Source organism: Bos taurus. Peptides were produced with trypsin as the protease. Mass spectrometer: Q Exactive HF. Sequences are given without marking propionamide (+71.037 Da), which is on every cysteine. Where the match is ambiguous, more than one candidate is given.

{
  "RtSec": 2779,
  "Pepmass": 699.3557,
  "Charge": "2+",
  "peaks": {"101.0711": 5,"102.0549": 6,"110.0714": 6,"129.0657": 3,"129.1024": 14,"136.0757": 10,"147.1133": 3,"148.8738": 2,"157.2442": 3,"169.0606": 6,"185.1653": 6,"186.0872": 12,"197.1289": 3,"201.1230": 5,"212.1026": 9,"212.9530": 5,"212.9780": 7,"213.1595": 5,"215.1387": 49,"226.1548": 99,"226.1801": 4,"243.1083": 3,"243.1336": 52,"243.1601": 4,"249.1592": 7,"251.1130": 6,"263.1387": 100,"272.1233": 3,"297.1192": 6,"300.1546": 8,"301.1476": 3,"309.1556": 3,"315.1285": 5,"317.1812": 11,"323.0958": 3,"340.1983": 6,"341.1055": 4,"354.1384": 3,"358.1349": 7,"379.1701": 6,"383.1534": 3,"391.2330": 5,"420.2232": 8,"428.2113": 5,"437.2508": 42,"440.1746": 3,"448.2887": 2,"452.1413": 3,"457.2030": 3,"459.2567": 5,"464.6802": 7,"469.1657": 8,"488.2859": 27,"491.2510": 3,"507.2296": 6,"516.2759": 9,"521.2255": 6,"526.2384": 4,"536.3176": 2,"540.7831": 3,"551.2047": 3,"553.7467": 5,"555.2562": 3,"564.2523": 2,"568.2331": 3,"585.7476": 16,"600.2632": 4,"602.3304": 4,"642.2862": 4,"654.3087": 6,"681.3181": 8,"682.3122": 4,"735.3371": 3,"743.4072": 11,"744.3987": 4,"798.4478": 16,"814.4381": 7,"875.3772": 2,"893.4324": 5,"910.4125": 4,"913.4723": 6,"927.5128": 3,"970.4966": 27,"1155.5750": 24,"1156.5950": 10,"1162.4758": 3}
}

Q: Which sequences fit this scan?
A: LEGQGDVPNPKPF (prob. 0.99)

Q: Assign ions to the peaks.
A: {"101.0711": "Q immonium", "102.0549": "E immonium", "186.0872": "int(GQ)", "197.1289": "int(VP)", "212.1026": "int(PN)", "215.1387": "a2", "226.1548": "int(PK)", "243.1083": "int(GQG)", "243.1336": "b2", "263.1387": "y2", "272.1233": "int(GDV)", "297.1192": "int(EGQ-H2O)", "300.1546": "b3", "309.1556": "int(PNP)", "315.1285": "int(EGQ)", "340.1983": "int(NPK)", "358.1349": "int(GQGD)", "391.2330": "y3", "428.2113": "b4", "437.2508": "int(PNPK)", "488.2859": "y4", "600.2632": "b6", "602.3304": "y5", "681.3181": "b7-H2O", "798.4478": "y7", "913.4723": "y8", "970.4966": "y9", "1155.5750": "y11"}

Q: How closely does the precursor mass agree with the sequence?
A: m/z (calc) = 699.3566; error = -1.3 ppm.

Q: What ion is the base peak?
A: What appears at m/z 263.1387 is y2, namely the last 2 residues (PF), charge 1+.

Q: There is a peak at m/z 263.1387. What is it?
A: For m/z 263.1387, the assignment is y2: the last 2 residues (PF), charge 1+.

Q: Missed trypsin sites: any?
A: None were missed.